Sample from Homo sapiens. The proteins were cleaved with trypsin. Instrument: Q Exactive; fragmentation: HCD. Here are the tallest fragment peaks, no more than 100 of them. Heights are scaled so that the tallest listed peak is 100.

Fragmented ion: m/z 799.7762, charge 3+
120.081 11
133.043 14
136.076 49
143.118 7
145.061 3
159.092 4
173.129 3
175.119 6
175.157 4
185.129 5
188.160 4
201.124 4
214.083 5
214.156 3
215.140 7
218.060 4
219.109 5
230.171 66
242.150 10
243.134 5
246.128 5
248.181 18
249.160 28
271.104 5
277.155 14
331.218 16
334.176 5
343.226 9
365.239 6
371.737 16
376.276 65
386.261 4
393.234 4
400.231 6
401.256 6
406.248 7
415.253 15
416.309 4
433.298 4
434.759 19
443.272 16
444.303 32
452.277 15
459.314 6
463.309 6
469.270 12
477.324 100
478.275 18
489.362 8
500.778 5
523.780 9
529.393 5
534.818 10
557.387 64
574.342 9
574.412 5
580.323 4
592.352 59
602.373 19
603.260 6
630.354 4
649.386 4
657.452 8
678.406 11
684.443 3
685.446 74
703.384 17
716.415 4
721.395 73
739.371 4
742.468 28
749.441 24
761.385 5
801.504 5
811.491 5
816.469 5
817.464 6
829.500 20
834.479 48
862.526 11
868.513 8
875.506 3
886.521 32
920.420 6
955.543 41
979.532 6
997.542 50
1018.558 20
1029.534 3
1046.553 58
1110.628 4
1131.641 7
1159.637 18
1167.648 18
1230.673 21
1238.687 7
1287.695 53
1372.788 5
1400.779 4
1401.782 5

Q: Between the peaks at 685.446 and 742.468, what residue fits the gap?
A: Observed difference: 57.022. Matching residue: glycine (G). Residue mass: 57.021.

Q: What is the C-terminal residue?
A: Lysine, written K.

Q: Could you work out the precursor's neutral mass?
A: 2396.307 Da, i.e. (m/z − 1.00728) × 3.

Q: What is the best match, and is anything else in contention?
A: [TMT6plex]-TLLQGSGC[Carbamidomethyl]LAGIYLEDTK[TMT6plex], confident

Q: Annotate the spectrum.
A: [(133.043, "C(cam) immonium"), (136.076, "Y immonium"), (145.061, "int(GS)"), (185.129, "int(LA)"), (214.156, "int(LQ-CO)"), (215.140, "int(LE-CO)"), (218.060, "int(GC[Carbamidomethyl])"), (230.171, "whole tag"), (242.150, "int(LQ)"), (243.134, "int(LE)"), (249.160, "int(IY-CO)"), (277.155, "int(IY)"), (331.218, "b1"), (334.176, "int(GIY)"), (376.276, "y1"), (416.309, "a2"), (444.303, "b2"), (459.314, "y2-H2O"), (477.324, "y2"), (529.393, "a3"), (557.387, "b3"), (574.342, "y3-H2O"), (592.352, "y3"), (657.452, "a4"), (685.446, "b4"), (703.384, "y4-H2O"), (721.395, "y4"), (742.468, "b5"), (801.504, "a6"), (811.491, "b6-H2O"), (816.469, "y5-H2O"), (829.500, "b6"), (834.479, "y5"), (868.513, "b7-H2O"), (886.521, "b7"), (979.532, "y6-H2O"), (997.542, "y6"), (1018.558, "a8"), (1029.534, "b8-NH3"), (1046.553, "b8"), (1110.628, "y7"), (1131.641, "a9"), (1159.637, "b9"), (1167.648, "y8"), (1230.673, "b10"), (1238.687, "y9"), (1287.695, "b11"), (1372.788, "a12"), (1400.779, "b12"), (1401.782, "b12 M+1")]

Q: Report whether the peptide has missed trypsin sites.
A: Zero missed sites.